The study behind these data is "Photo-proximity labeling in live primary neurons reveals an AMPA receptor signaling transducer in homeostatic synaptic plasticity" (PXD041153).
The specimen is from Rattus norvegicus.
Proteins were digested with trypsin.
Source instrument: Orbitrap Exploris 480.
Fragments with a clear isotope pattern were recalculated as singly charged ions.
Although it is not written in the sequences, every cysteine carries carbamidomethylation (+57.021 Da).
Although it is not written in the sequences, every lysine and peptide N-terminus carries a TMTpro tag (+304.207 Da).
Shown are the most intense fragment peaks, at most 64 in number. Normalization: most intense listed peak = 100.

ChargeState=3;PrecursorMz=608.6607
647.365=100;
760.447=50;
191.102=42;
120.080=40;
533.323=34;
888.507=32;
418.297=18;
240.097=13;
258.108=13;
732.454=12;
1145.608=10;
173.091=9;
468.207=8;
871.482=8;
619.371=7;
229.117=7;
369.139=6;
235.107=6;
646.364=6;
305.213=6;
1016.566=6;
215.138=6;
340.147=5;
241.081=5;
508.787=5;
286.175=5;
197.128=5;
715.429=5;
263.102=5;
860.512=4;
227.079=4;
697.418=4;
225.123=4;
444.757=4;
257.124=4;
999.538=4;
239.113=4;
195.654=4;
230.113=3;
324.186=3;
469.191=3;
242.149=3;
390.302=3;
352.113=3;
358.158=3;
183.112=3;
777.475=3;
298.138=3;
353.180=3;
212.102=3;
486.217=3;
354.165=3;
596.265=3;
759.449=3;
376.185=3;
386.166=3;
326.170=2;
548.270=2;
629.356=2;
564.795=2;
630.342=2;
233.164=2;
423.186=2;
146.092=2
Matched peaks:
120.080	immonium F
173.091	y_2-H2O
191.102	y_2
197.128	int(LT-H2O)
215.138	int(LT)
229.117	int(ID)
230.113	int(QE-CO)
235.107	int(DF-CO)
240.097	int(QE-H2O)
242.149	int(LQ)
257.124	int(QQ)
258.108	int(QE)
263.102	int(DF)
286.175	y_3-H2O
305.213	whole tag
340.147	int(EID-H2O)
358.158	int(EID)
376.185	int(IDF)
386.166	int(QQE)
390.302	a_1
418.297	b_1
486.217	int(QEID)
533.323	b_2
548.270	y_5-H2O
619.371	a_3
629.356	b_3-H2O
630.342	b_3-NH3
647.365	b_3
732.454	a_4
760.447	b_4
860.512	a_5
871.482	b_5-NH3
888.507	b_5
999.538	b_6-NH3
1016.566	b_6
1145.608	b_7
Proposed sequence: LDNLQQEIDFLTA, high
Modified residues: only the fixed ones; Formula: C75[13C]7H131N17[15N]2O27; Monoisotopic mass: 1822.9637 Da; Precursor mass error: -1.9 ppm; Intensity explained: 83%; Bonds covered: 8 of 12; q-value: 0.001; Protein match: Keratin, type II cytoskeletal 1 (KRT1, P04264); Position in protein: 305-317; Protein's organism: Homo sapiens; Order not fixed by the main ion series: I8-L11, T12-A13